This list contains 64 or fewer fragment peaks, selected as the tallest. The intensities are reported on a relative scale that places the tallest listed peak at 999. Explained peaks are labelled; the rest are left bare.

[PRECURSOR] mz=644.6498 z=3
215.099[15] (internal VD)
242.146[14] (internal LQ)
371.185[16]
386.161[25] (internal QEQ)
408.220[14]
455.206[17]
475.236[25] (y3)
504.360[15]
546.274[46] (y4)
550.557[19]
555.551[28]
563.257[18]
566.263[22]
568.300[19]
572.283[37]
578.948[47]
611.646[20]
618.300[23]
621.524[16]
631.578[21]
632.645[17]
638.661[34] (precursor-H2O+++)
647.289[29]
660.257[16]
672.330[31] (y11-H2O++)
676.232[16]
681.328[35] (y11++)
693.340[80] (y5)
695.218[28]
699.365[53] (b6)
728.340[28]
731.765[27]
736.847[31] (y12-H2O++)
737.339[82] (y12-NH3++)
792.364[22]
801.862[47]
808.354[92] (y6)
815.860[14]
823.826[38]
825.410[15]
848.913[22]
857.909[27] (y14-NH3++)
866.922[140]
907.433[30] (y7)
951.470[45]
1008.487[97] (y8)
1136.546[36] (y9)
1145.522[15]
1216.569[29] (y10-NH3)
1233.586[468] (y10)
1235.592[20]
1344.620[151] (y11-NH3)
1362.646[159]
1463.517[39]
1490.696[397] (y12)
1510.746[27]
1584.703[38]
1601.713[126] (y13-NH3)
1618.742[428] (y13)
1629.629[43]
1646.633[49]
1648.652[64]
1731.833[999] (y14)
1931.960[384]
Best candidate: TVLQEQPQTVDFAHYR (prob. 99%)
Mods: none
Formula: C86H130N24O27
Error: -13.5 ppm
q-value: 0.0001
Protein match: ATP synthase subunit d, mitochondrial (PDIGIT_LOCUS1398, A0A9W4XE41)
Residues: 45-60
Taxon: Periconia digitata
Residues whose order the peaks leave open: T1-V2, H14-R16

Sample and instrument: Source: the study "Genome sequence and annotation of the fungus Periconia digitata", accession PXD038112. Species of origin: Periconia digitata. The sample: strain: Y3 (CNCM I-4278); material: mycelium. Digestion was done with trypsin. Measured on timsTOF Pro.